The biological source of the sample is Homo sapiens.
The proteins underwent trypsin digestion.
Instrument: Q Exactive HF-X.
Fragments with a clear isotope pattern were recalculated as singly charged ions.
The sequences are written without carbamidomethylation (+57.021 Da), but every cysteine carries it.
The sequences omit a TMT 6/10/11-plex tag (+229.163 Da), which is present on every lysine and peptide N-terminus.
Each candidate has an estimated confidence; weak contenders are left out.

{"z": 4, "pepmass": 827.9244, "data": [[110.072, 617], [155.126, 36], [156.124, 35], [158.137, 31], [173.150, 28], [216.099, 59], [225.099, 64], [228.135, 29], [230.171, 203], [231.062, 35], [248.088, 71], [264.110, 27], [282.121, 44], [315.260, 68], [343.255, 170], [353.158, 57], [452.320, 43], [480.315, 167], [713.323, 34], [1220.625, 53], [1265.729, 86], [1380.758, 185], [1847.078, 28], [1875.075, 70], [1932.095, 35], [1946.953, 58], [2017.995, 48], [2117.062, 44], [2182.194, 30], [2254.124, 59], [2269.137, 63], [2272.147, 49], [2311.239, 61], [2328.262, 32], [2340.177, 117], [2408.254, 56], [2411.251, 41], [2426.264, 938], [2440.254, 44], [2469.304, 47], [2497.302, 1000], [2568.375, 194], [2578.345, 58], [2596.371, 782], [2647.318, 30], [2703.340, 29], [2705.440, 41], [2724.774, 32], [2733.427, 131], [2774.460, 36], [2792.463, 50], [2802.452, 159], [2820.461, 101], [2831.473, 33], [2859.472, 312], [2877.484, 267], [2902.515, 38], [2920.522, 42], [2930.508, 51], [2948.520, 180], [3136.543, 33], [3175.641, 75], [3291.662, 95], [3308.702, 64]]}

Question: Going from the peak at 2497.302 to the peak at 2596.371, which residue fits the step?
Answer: Subtraction gives 99.069, which matches the residue mass of valine (V) (99.068).

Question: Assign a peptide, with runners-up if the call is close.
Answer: LHPESKDDKHGSYEDAVHSGALND
How sure: 99%
Other contenders: -

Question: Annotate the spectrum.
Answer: [(2497.302, "b16"), (2426.264, "b15"), (2596.371, "b17"), (110.072, "imm. H"), (2859.472, "b20-18"), (2877.484, "b20"), (230.171, "tag ion"), (2568.375, "a17"), (1380.758, "b8"), (2948.520, "b21"), (343.255, "b1"), (480.315, "b2"), (2802.452, "b19-18"), (2733.427, "b18"), (2820.461, "b19"), (1265.729, "b7"), (3175.641, "b23"), (248.088, "y2"), (1875.075, "b10"), (315.260, "a1"), (225.099, "internal HS"), (3308.702, "precursor"), (2311.239, "b14"), (216.099, "internal SGA"), (2578.345, "b17-18"), (353.158, "internal HSGA"), (2408.254, "b15-18"), (2930.508, "b21-18"), (2792.463, "a19"), (2469.304, "a16"), (282.121, "internal HGS"), (452.320, "a2"), (2920.522, "a21"), (2705.440, "a18"), (231.062, "y2-17"), (1932.095, "b11"), (713.323, "y7"), (2182.194, "b13"), (228.135, "internal LN"), (1847.078, "a10"), (264.110, "internal HGS-18")]

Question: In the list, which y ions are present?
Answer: y2 and y7.

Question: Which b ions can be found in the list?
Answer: b1, b2, b7, b8, b10, b11, b13, b14, b15, b16, b17, b18, b19, b20, b21 and b23.

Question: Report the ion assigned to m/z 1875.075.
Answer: m/z 1875.075 represents b10, namely the first 10 residues (LHPESKDDKH), charge 1+.